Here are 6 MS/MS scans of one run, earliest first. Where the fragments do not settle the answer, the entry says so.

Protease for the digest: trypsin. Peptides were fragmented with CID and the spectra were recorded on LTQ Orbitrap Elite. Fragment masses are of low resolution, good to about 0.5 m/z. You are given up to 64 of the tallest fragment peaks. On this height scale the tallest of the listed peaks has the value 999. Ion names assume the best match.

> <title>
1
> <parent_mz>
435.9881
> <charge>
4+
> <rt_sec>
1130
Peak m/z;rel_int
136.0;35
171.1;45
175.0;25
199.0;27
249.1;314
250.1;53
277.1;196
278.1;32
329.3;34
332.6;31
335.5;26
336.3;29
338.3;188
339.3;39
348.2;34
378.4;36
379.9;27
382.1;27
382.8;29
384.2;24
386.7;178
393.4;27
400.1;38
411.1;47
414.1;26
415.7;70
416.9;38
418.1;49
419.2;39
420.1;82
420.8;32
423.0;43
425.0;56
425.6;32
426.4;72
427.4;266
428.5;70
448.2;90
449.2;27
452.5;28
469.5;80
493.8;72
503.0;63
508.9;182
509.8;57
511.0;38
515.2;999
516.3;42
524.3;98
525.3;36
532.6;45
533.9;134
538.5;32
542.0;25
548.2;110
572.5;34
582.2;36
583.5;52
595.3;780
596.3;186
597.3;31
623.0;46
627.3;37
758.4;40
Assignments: y4 (448.2) | y6^2+ (338.3) | y14^3+ (515.2) | y15^3+ (548.2) | b2 (199.0) | b3 (336.3) | b8^2+ (420.1) | b10^2+ (533.9) | y2-NH3 (277.1) | a2 (171.1) | b9^2+ or y13^3+ (469.5) | y4 isotope (449.2)
Ranked matches: {"VVHASDKTVEVKPGM[+15.9949]K": "85%", "VVHASDKTVEVKP[+15.9949]GMK": "15%"}
Monoisotopic mass: 1739.9240 Da | Backbone bonds with an ion: 6 of 15 | Order taken from the database: A4-T8, V9-E10, V11-K12, P13-K16

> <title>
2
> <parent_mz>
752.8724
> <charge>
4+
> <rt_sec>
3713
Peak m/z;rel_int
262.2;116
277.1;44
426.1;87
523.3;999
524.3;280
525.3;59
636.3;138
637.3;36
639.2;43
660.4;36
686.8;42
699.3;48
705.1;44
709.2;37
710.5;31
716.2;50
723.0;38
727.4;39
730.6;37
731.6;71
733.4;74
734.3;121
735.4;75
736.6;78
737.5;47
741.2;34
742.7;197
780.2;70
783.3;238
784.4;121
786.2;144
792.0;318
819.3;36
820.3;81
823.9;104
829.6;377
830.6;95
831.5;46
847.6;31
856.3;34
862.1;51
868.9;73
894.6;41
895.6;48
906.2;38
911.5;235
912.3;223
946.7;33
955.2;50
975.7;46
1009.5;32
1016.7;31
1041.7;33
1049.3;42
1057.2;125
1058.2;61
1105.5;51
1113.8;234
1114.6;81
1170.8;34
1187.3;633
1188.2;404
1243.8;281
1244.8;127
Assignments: y4 (426.1) | y5 (523.3) | y5^2+ (262.2) | y6 (636.3) | y7 (783.3) | y23^3+ (911.5) | b2 (277.1) | b17^2+ (1057.2) | b18^2+ (1113.8) | b19^2+ (1187.3) | b19^3+ (792.0) | b20^2+ (1243.8) | b20^3+ (829.6) | y13^2+ or b18^3+ (742.7) | b13^2+ or y14^2+ (820.3) | y5 isotope (524.3) | y6 isotope (637.3) | y7 isotope (784.4)
Ranked matches: {"FEELNSTEYQKRNETNELFIPPGPR": "99%"}
Monoisotopic mass: 3007.4676 Da | Backbone bonds with an ion: 6 of 24 | Order taken from the database: F1-E2, E3-E17, P22-R25

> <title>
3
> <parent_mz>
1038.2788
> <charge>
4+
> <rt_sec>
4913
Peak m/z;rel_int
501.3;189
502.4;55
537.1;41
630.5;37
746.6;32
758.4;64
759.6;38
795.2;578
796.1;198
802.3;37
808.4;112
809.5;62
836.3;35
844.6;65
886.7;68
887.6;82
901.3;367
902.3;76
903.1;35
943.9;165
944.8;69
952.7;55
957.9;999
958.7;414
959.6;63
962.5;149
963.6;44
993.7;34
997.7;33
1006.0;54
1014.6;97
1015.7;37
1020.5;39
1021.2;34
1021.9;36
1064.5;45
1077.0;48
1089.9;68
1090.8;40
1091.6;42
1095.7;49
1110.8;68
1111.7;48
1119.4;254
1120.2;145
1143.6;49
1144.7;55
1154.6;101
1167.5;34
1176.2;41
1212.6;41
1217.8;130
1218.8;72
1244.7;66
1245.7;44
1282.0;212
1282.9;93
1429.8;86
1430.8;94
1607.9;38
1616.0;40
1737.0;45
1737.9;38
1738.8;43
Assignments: y5 (501.3) | y6 (630.5) | y7 (758.4) | y9 (1014.6) | y10 (1143.6) | y11 (1244.7) | y13 (1429.8) | y20^2+ (1119.4) | y23^2+ (1282.0) | b8 (962.5) | b9 (1091.6) | b13^2+ (795.2) | b14^2+ (844.6) | b15^2+ (901.3) | b16^2+ (957.9) | b20^2+ (1154.6) | y24-H2O^3+ or y24-NH3^3+ (887.6) | y7 isotope (759.6) | b8 isotope (963.6) | y9 isotope (1015.7) | y11 isotope (1245.7) | y13 isotope (1430.8)
Ranked matches: {"YRAEELAEERILDVLIPPAKNNWGQTEQQQEPSAAR": "99%"}
Monoisotopic mass: 4149.0879 Da | Backbone bonds with an ion: 14 of 35 | Order taken from the database: Y1-E8, R10-D13, P17-K20, N21-W23, G24-Q25, P32-R36

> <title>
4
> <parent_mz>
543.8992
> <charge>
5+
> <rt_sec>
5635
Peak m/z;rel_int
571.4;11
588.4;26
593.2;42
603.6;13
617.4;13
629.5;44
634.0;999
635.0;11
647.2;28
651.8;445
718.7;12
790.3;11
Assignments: y15^3+ (588.4)
Ranked matches: {"IAYSKDFETLKVDFLSKLPEMLK": "60%"}

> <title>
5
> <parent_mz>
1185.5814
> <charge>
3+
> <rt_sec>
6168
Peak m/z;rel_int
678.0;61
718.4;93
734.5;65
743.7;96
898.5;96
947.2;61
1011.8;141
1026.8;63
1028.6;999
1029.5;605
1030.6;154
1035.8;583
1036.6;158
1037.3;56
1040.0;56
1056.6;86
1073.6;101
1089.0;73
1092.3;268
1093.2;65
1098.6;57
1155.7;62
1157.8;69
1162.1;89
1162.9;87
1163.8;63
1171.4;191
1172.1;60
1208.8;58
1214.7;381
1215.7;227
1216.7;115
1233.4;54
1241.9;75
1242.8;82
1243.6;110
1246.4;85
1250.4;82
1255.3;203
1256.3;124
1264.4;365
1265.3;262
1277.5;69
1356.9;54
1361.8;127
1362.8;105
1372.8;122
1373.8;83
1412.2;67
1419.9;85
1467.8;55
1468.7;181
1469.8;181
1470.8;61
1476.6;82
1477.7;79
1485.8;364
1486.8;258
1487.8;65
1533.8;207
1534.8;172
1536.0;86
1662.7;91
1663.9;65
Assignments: y6 (718.4) | y9 (1028.6) | y10 (1214.7) | y11 (1361.8) | y13 (1533.8) | y17^2+ (1035.8) | y18^2+ (1092.3) | y20^2+ (1241.9) | b10 (1073.6) | b11 (1243.6) | b12 (1372.8) | b13 (1485.8) | b13^2+ (743.7) | b16^2+ (947.2) | b17^2+ (1011.8) | b18^2+ (1040.0) | b20^2+ (1171.4) | b21^2+ (1264.4) | b8-NH3 (898.5) | b10-NH3 (1056.6) | b13-H2O (1467.8) | b13-NH3 (1468.7) | b20-H2O^2+ (1162.1) | b21-H2O^2+ (1255.3) | y9 isotope (1029.5) | y10 isotope (1215.7) | y11 isotope (1362.8) | b12 isotope (1373.8) | b13-NH3 isotope (1469.8) | b13 isotope (1486.8) | y13 isotope (1534.8)
Ranked matches: {"QATEDRLTSAK[+42.0106]ELPYFEGDFWPNVLEESIK": "90%"}
Monoisotopic mass: 3553.7253 Da | Backbone bonds with an ion: 11 of 29 | Order taken from the database: Q1-A10, P14-F16, P22-V24, L25-K30

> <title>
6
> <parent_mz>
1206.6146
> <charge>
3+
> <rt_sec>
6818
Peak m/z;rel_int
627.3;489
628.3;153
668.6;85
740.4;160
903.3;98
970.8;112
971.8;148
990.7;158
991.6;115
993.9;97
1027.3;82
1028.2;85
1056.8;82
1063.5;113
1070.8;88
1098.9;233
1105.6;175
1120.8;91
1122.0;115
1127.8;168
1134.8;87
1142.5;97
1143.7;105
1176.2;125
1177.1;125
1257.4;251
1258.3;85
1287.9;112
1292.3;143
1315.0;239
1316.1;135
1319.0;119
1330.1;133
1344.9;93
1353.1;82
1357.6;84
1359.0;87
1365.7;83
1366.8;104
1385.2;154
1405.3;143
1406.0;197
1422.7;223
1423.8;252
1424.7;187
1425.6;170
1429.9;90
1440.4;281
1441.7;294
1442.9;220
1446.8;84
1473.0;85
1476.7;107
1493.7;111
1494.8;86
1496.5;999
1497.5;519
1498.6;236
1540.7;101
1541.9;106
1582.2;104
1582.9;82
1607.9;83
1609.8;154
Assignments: y5 (627.3) | y6 (740.4) | y7 (903.3) | y8 (990.7) | y9 (1105.6) | y11 (1365.7) | y12 (1422.7) | y13 (1493.7) | b12 (1142.5) | b20^2+ (1063.5) | b21^2+ (1098.9) | b24^2+ (1257.4) | b25^2+ (1315.0) | b28^2+ (1496.5) | y13-NH3 (1476.7) | y5 isotope (628.3) | y8 isotope (991.6) | y13 isotope (1494.8)
Ranked matches: {"GSALKALEGDAEWEAKILELAGFLDSYIPEPER": "90%"}
Monoisotopic mass: 3616.8301 Da | Backbone bonds with an ion: 9 of 32 | Order taken from the database: G1-E12, W13-L20, F23-L24, P29-R33